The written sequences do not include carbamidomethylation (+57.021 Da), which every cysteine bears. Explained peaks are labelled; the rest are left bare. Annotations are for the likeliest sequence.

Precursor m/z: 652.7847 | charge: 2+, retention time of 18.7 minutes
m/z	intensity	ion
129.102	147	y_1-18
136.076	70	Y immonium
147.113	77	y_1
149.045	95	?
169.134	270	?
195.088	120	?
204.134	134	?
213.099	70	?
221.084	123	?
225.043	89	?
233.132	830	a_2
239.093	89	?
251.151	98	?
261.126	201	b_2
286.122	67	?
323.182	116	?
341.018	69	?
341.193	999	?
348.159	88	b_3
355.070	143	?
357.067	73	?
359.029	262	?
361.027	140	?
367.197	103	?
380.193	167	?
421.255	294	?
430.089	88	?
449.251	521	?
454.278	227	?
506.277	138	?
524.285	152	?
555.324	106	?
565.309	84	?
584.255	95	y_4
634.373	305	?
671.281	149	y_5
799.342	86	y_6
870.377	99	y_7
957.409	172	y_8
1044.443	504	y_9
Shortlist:
1) M(ox)ISSAQSCNYK (confidence 99%)
Monoisotopic mass: 1303.5537 Da
Error: +0.9 ppm
Explained intensity: 33%
Bond coverage: 7 of 10
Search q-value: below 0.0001
Protein match: Vitellogenin domain-containing protein (pum2, A0A8C4GTF6)
Organism: Dicentrarchus labrax
Neutral mass: 1303.555 Da
Order not fixed by the main ion series: M1-I2, C8-Y10

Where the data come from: The sample under study is from Dicentrarchus labrax. Experimental condition: material: blood serum. The peptides come from proteins digested with trypsin. MS instrument: Orbitrap Exploris 480.